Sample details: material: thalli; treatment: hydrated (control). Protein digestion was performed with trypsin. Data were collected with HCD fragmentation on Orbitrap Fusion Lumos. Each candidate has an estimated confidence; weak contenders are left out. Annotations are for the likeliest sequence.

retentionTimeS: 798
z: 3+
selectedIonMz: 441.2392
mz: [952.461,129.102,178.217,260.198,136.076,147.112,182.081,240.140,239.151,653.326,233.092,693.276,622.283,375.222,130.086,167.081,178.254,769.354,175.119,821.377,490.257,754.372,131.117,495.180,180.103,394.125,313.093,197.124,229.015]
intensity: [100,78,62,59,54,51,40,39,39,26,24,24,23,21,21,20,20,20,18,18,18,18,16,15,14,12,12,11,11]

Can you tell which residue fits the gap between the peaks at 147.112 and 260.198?
Difference 113.086, in line with leucine or isoleucine (L/I) (residue mass 113.084).

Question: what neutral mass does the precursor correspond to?
The expression (m/z − 1.00728) × 3 evaluates to 1320.696 Da.

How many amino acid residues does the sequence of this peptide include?
11 residues long.

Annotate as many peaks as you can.
147.112: y_1, 260.198: y_2, 375.222: y_3, 490.257: y_4, 653.326: y_5, 754.372: y_6, 952.461: y_8, 129.102: y_1-H2O, 130.086: y_1-NH3, 394.125: int YDD, 693.276: int PTTYDD, 136.076: immonium Y

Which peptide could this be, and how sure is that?
LQKPTTYDDIK, near certain

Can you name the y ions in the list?
y1, y2, y3, y4, y5, y6 and y8.

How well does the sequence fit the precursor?
theoretical_mz=441.2381; error=+2.4 ppm.